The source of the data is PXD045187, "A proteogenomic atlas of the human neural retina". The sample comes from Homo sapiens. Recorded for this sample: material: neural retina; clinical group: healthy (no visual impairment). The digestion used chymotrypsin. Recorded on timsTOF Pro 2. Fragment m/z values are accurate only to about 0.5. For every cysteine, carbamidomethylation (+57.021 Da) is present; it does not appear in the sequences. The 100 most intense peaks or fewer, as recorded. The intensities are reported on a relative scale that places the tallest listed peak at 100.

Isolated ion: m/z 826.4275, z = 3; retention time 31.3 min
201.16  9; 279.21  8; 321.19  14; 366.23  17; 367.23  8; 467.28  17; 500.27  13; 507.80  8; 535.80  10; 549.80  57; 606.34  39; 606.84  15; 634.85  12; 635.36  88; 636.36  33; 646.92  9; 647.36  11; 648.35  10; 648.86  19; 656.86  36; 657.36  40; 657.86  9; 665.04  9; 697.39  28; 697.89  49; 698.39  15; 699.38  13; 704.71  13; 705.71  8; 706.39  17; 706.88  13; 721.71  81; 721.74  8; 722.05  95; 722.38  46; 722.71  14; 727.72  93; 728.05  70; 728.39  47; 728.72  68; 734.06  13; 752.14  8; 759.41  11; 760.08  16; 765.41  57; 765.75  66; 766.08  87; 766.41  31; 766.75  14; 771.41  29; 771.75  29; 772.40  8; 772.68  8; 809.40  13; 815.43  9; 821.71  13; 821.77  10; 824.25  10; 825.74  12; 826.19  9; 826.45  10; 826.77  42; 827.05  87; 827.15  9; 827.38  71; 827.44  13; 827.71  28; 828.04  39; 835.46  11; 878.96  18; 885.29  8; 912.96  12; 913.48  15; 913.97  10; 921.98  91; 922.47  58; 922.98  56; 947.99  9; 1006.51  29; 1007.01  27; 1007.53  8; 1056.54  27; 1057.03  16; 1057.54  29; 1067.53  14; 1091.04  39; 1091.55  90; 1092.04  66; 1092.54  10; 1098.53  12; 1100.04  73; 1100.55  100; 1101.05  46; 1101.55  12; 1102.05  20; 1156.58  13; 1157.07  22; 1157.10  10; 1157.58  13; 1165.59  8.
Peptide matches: {"LGTREPDTEVITVEKSSPATSLF": 0.99}
Modified residues: none
Formula: C108H177N27O39
Monoisotopic mass: 2476.2697 Da
Mass error: -3.6 ppm
Matched intensity: 22%
Backbone bonds with an ion: 12 of 22
Protein match: Bcl-2-like protein 13 (BCL2L13, Q9BXK5)
Position in protein: 355-377
Protein's organism: Homo sapiens
Order not shown by the fragments: L1-E9, E14-K15, P18-A19
Interpreted peaks:
- 279.21: y2
- 366.23: y3
- 467.28: y4
- 635.36: y6
- 722.38: y7
- 809.40: y8
- 1165.59: y11
- 500.27: b9^2
- 1098.53: b10
- 549.80: b10^2
- 606.34: b11^2
- 656.86: b12^2
- 706.39: b13^2
- 921.98: b17^2
- 1056.54: b20^2
- 1100.55: b21^2
- 1156.58: b22^2
- 912.96: y17^2 or b17-18^2
- 636.36: y6 M+1